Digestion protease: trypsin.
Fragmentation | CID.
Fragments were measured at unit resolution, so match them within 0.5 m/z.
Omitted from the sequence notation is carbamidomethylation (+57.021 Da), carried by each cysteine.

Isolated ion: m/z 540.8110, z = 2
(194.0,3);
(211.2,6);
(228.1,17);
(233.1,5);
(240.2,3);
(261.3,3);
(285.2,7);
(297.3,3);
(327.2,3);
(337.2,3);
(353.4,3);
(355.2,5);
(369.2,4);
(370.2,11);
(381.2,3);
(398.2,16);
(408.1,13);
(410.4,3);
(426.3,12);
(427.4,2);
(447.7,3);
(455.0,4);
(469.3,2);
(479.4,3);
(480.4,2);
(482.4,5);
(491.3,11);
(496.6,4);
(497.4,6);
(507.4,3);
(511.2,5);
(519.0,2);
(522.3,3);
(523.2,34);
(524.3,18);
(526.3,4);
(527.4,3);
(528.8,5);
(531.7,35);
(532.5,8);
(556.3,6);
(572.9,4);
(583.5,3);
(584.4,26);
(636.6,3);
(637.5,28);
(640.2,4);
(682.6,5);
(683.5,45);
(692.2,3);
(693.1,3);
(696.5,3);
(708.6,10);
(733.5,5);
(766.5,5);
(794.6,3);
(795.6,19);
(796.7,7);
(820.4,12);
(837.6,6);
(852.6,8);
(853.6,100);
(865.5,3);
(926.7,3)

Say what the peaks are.
b2-NH3 211.2
b2 228.1
b3 285.2
y3 327.2
a4 370.2
b4-NH3 381.2
b4 398.2
b5-H2O 479.4
y10++ 491.3
b5 497.4
precursor-H2O++ 531.7
y6 584.4
y7 683.5
y9 853.6
b10 926.7

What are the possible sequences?
VQGIVGSLGDK[Label:13C(6)15N(2)]
Confidence: firm, 99%

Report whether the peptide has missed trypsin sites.
None present.